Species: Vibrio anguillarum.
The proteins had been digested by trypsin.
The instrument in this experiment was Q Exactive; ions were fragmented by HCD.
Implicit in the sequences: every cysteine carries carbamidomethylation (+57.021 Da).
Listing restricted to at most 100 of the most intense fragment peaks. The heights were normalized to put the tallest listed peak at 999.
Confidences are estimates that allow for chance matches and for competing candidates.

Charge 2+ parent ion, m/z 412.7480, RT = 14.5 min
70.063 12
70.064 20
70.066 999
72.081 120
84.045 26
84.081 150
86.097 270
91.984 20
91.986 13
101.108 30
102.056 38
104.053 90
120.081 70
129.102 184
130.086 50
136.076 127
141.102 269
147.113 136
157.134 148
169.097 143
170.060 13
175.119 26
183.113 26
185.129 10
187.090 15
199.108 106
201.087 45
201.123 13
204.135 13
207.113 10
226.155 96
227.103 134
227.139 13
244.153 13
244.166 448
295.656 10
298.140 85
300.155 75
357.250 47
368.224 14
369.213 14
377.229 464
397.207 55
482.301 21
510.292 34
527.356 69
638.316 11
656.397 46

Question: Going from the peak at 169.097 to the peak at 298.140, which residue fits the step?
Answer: That is a gap of 129.043, so it matches glutamate (E) (residue mass 129.043).

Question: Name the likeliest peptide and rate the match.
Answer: APEAVLPK
Posterior probability: 99%

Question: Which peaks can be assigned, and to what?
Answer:
* 147.113 = y1
* 244.166 = y2
* 357.250 = y3
* 527.356 = y5
* 656.397 = y6
* 377.229 = y7^2
* 169.097 = b2
* 298.140 = b3
* 129.102 = y1-H2O
* 130.086 = y1-NH3
* 226.155 = y2-H2O
* 227.139 = y2-NH3
* 368.224 = y7-H2O^2
* 141.102 = a2
* 199.108 = int. PE-CO
* 201.087 = int. EA
* 227.103 = int. PE
* 300.155 = int. EAV
* 397.207 = int. PEAV
* 510.292 = int. PEAVL
* 70.066 = immonium P
* 72.081 = immonium V
* 84.045 = immonium E-H2O
* 84.081 = immonium K-NH3
* 86.097 = immonium L/I
* 101.108 = immonium K
* 102.056 = immonium E